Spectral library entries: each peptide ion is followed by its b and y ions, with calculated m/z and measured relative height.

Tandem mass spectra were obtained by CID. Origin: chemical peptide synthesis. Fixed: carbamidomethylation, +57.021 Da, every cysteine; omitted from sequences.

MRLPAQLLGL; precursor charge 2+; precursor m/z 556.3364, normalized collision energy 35
189.123 90 y2
288.149 40 b2
302.207 80 y3
401.233 70 b3
405.736 390 b7²⁺
415.292 70 y4
462.278 999 b8²⁺
490.816 659 y9²⁺
543.350 30 y5
569.323 40 b5
697.381 130 b6
711.440 60 y7
810.465 310 b7
824.524 50 y8
923.549 270 b8
980.571 60 b9

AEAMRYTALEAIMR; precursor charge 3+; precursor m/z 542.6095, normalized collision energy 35
175.119 50 y1
201.087 80 b2
272.124 40 b3
306.159 140 y2
310.165 30 y5²⁺
366.707 240 y6²⁺
402.226 50 y7²⁺
403.165 50 b4
412.192 130 b7²⁺
419.243 270 y3
447.711 250 b8²⁺
452.750 110 y8²⁺
490.281 629 y4
504.253 549 b9²⁺
534.281 40 y9²⁺
559.266 90 b5
568.774 360 b10²⁺
604.292 240 b11²⁺
612.332 130 y10²⁺
619.323 490 y5
660.834 200 b12²⁺
677.852 90 y11²⁺
713.371 999 y12²⁺
726.355 140 b13²⁺
732.407 160 y6
777.892 20 y13²⁺
803.444 140 y7
823.377 50 b7
894.414 190 b8
1007.498 60 b9

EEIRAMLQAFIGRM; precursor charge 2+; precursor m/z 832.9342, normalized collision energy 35
363.181 20 y3
476.265 20 y4
528.278 20 b4
623.333 30 y5
647.350 20 y11²⁺
694.370 40 y6
703.892 999 y12²⁺
730.355 30 b6
758.409 170 b13²⁺
768.413 290 y13²⁺
822.429 10 y7
843.439 10 b7
935.513 40 y8
971.498 20 b8
1042.535 40 b9
1066.554 40 y9
1137.591 80 y10
1189.603 50 b10
1302.688 20 b11
1359.709 10 b12

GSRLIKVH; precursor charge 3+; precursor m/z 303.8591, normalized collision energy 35
145.061 23 b2
156.077 522 y1
192.124 45 y3²⁺
207.627 23 b4²⁺
248.666 91 y4²⁺
255.145 409 y2
264.169 68 b5²⁺
328.216 23 b6²⁺
377.750 318 b7²⁺
383.240 999 y3
414.246 363 b4
426.774 363 y7²⁺
496.324 91 y4
527.330 204 b5

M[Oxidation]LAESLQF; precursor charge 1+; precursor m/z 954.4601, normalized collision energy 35
294.145 30 y2
332.164 30 b3
407.229 20 y3
461.206 170 b4
494.261 20 y4
548.238 90 b5
623.304 80 y5
661.323 579 b6
694.341 110 y6
789.381 999 b7
807.425 20 y7

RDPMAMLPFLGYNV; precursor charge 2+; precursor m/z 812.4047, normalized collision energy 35
232.129 20 y2
272.135 60 b2
395.193 40 y3
452.214 120 y4
500.229 120 b4
530.259 40 b9²⁺
565.298 250 y5
571.266 150 b5
586.801 90 b10²⁺
615.312 140 b11²⁺
696.844 430 b12²⁺
702.306 709 b6
712.366 60 y6
753.865 999 b13²⁺
815.390 50 b7
912.443 30 b8
922.503 450 y8
1053.544 90 y9
1059.511 290 b9
1124.581 90 y10
1172.595 599 b10
1229.617 170 b11
1352.674 50 y12
1392.680 250 b12

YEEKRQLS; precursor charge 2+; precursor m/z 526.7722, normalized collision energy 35
219.134 20 y2
275.629 40 b4²⁺
293.113 509 b2
316.198 50 y5²⁺
380.719 669 y6²⁺
417.709 80 b6²⁺
422.156 140 b3
445.241 150 y7²⁺
474.251 999 b7²⁺
503.294 210 y4
631.389 370 y5
706.352 50 b5
760.431 599 y6
834.410 30 b6
889.474 30 y7

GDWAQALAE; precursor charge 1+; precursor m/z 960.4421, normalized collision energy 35
430.172 10 b4
531.277 40 y5
558.231 40 b5
602.314 10 y6
629.268 140 b6
742.352 649 b7
788.394 20 y7
813.389 999 b8
903.421 20 y8

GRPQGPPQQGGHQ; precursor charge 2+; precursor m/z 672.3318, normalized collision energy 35
214.130 80 b2
398.178 60 y4
439.241 90 b4
496.263 100 b5
526.237 90 y5
565.771 70 y11²⁺
593.315 90 b6
599.297 999 b12²⁺
654.295 629 y6
690.368 70 b7
751.348 20 y7
818.427 70 b8
848.401 60 y8
905.422 70 y9
946.485 100 b9
1003.507 50 b10
1060.528 120 b11
1130.534 250 y11

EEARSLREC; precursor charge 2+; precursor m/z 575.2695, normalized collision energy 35
410.708 26 y6²⁺
421.728 118 b7²⁺
446.227 999 y7²⁺
464.192 66 y3
486.231 263 b4
510.748 250 y8²⁺
664.308 118 y5
686.347 13 b6
842.448 26 b7

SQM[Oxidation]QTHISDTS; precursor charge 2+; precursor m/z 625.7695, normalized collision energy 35
207.098 60 y2
216.098 80 b2
322.124 20 y3
363.133 30 b3
409.157 40 y4
465.211 40 b8²⁺
491.192 50 b4
518.224 40 y9²⁺
522.241 210 y5
573.248 999 b10²⁺
582.253 30 y10²⁺
592.240 40 b5
659.299 80 y6
729.298 90 b6
760.347 70 y7
842.383 220 b7
888.406 50 y8
929.415 150 b8
1035.441 170 y9
1044.442 160 b9